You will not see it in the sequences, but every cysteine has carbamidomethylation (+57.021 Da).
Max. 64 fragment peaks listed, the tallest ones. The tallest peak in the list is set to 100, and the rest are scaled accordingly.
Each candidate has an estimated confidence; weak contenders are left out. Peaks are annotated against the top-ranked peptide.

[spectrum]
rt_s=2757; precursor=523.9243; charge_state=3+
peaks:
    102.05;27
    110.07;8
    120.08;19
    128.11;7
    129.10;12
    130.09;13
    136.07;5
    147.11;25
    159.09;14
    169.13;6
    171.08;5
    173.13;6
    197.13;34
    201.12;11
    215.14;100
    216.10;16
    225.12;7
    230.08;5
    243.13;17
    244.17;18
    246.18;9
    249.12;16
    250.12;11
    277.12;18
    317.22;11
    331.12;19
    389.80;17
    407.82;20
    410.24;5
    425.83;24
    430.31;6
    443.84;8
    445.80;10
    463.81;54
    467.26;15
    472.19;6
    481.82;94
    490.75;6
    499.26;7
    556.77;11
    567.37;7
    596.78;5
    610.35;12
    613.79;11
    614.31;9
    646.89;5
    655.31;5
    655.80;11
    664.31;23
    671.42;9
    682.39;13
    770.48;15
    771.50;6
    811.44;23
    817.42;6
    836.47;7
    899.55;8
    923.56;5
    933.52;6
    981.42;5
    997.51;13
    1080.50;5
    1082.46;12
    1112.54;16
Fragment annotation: 147.11 y1 +K, 246.18 y2 +V, 317.22 y3 +A, 430.31 y4 +L, 567.37 y5 +H, 682.39 y6 +D, 811.44 y7 +E, 997.51 y8 +W, 499.26 y8(2+), 1112.54 y9 +D, 556.77 y9(2+), 613.79 y10(2+) +N, 664.31 y11(2+) +T, 243.13 b2 +(+42.01)-SL, 129.10 y1-H2O, 130.09 y1-NH3, 490.75 y8-NH3(2+), 655.31 y11-H2O(2+), 655.80 y11-NH3(2+), 225.12 b2-H2O, 102.05 a1, 215.14 a2, 331.12 int. TND, 110.07 imm. H, 159.09 imm. W
Possible identities:
- (+42.01)-SLTNDWEDHLAVK, 0.99
Modifications: acetylation on the N-terminus
Elemental formula: C69H104N18O24
Monoisotopic mass: 1568.7471 Da
Intensity explained: 43%
Bond coverage: 11 of 12
Neutral mass: 1568.751 Da
Order not shown by the fragments: S1-L2

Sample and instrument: The origin of the sample is Homo sapiens. Proteins were digested with trypsin. Note that fragmentation was by HCD.